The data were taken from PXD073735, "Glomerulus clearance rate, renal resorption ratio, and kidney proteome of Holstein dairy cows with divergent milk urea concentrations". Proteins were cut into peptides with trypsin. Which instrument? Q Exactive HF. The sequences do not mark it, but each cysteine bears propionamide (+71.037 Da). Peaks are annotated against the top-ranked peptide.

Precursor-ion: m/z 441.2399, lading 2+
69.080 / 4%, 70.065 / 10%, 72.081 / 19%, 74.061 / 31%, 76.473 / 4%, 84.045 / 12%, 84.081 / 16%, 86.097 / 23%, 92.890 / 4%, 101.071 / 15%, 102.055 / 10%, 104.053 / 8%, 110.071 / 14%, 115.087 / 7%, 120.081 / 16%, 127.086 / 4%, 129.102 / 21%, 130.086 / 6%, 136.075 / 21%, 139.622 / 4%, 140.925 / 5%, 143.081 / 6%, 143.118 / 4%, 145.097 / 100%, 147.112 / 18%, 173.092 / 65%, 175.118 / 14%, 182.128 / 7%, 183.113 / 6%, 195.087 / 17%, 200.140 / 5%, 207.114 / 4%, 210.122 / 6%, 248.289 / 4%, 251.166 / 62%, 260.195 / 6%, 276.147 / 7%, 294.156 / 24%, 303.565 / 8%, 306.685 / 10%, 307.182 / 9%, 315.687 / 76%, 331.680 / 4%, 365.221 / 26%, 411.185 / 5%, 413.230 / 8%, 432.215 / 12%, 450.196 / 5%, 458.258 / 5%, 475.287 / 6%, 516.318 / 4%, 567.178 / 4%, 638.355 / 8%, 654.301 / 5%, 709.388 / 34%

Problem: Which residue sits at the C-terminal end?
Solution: Lysine (K).

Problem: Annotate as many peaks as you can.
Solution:
ion	m/z
y1 +K	147.112
y2 +L	260.195
y4 +NT	475.287
y5 +Y	638.355
y6 +A	709.388
b2 +TA	173.092
y1-H2O	129.102
y1-NH3	130.086
y4-NH3	458.258
a1	74.061
a2	145.097
AYNT internal	450.196
immonium K-NH3	84.081
immonium L/I	86.097
immonium Y	136.075

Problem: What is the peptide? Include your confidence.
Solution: TAAYNTLK - 99%